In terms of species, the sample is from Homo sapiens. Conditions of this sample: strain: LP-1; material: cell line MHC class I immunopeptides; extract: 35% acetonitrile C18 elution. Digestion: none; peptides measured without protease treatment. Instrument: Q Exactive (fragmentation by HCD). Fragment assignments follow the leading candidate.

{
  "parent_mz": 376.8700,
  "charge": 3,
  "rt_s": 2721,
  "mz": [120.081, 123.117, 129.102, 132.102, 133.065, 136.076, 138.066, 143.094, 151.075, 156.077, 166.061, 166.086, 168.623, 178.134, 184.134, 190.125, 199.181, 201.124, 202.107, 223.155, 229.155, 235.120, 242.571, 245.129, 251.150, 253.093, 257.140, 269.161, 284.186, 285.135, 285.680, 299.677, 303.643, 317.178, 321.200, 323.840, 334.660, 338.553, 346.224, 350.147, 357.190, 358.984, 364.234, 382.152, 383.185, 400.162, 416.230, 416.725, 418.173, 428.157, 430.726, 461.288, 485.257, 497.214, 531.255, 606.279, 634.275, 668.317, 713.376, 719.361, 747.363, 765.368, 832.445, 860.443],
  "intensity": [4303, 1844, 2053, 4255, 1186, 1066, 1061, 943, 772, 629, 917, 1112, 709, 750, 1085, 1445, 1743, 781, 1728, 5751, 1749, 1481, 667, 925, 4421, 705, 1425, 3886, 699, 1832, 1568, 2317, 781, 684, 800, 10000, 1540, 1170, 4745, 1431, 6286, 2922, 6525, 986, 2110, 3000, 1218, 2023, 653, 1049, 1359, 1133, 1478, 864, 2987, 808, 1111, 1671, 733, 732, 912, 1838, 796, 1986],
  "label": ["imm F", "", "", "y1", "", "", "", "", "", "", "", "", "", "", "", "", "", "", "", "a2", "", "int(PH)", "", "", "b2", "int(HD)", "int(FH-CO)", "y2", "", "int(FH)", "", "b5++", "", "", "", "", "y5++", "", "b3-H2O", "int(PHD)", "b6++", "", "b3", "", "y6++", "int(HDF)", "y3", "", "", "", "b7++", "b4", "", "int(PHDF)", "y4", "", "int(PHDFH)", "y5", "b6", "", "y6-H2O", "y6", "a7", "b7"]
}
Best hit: HIIPHDFHL
Certainty: 0.99
Modifications: none; Calculated mass: 1127.5876 Da; Mass error: +0.5 ppm; Bonds covered: 7 of 8; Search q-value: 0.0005; From protein: Chromodomain-helicase-DNA-binding protein 8 (CHD8, Q9HCK8); Position in protein: 1117-1125; Species: Homo sapiens; Observed mass: 1127.588 Da; Residues the ladder does not order: H1-I2